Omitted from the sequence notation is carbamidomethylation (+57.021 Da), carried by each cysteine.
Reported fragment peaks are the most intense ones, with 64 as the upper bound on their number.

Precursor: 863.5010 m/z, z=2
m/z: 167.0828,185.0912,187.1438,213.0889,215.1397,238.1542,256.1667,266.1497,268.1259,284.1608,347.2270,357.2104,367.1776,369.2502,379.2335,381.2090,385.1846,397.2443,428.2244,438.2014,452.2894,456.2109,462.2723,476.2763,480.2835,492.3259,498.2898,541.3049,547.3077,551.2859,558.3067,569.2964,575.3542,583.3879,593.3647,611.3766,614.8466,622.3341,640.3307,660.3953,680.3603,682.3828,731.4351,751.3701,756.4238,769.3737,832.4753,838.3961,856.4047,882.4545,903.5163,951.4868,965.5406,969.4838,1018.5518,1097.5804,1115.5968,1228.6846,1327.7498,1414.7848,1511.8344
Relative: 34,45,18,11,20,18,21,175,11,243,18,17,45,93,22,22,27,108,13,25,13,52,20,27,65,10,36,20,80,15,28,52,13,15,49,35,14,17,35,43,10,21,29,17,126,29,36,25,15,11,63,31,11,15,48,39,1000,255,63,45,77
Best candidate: LTPSVLPDATAIAESLK [99%]
Modified residues: none
Molecular formula: C77H132N18O26
Mass error: +18.2 ppm
Bond coverage: 13 of 16
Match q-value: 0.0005
Observed mass: 1724.987 Da
Residues whose order the peaks leave open: L1-T2, S15-K17
Fragment assignments:
internal PS-H2O: 167.0828
internal PS: 185.0912
a2: 187.1438
internal PD: 213.0889
b2: 215.1397
internal AIA: 256.1667
internal PSV-H2O: 266.1497
internal PSV: 284.1608
y3: 347.2270
b4-H2O: 381.2090
internal PSVL: 397.2443
internal PDATA: 456.2109
y4: 476.2763
b5-H2O: 480.2835
b5: 498.2898
y5: 547.3077
y11++: 558.3067
internal PDATAI: 569.2964
b6-H2O: 593.3647
b6: 611.3766
y12++: 614.8466
y6: 660.3953
y7: 731.4351
y15++: 756.4238
y8: 832.4753
y9: 903.5163
y10: 1018.5518
y11-H2O: 1097.5804
y11: 1115.5968
y12: 1228.6846
y13: 1327.7498
y14: 1414.7848
y15: 1511.8344

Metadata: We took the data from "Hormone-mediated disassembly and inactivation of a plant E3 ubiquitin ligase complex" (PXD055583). Sample: Arabidopsis thaliana. Digestion protease: trypsin. Measured on TripleTOF 5600.